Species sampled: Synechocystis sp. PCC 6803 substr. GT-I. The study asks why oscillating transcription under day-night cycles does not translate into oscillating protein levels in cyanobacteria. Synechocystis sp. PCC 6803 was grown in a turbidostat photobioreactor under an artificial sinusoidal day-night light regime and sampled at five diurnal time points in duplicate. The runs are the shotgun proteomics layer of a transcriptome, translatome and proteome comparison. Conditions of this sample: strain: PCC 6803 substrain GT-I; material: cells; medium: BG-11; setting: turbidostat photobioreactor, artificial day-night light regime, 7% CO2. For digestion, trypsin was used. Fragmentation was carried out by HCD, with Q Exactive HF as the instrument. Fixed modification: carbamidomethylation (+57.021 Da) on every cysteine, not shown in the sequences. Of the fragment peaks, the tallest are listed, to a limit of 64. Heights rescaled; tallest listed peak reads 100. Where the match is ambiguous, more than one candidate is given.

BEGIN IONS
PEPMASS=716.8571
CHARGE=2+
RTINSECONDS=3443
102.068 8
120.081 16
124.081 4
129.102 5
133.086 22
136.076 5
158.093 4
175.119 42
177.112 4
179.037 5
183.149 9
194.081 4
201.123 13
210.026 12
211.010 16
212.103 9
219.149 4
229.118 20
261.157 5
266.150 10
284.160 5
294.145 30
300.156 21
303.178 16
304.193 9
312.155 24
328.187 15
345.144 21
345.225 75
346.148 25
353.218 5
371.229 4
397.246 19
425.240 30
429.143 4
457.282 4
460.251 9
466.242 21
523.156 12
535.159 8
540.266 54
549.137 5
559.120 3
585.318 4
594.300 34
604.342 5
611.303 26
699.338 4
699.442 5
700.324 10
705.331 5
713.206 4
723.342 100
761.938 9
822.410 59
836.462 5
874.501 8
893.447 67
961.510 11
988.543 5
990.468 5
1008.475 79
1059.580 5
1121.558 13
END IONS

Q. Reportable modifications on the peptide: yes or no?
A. Yes, this peptide carries cyclisation to pyroglutamate on the N-terminus.

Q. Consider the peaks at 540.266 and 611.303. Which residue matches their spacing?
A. The peaks are 71.037 apart, matching alanine (A) with residue mass 71.037.

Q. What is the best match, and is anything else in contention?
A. (pyro)-QTVLDAVEQYQR (99%)

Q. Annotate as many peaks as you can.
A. 136.076 [imm(Y)] | 158.093 [y1-NH3+] | 175.119 [y1+] | 201.123 [TV internal] | 229.118 [LD internal] | 284.160 [a3+] | 294.145 [b3-H2O+] | 300.156 [LDA internal] | 303.178 [y2+] | 312.155 [b3+] | 328.187 [VLD internal] | 397.246 [a4+] | 425.240 [b4+] | 466.242 [y3+] | 540.266 [b5+] | 594.300 [y4+] | 611.303 [b6+] | 705.331 [y5-H2O+] | 723.342 [y5+] | 822.410 [y6+] | 893.447 [y7+] | 990.468 [y8-H2O+] | 1008.475 [y8+] | 1121.558 [y9+]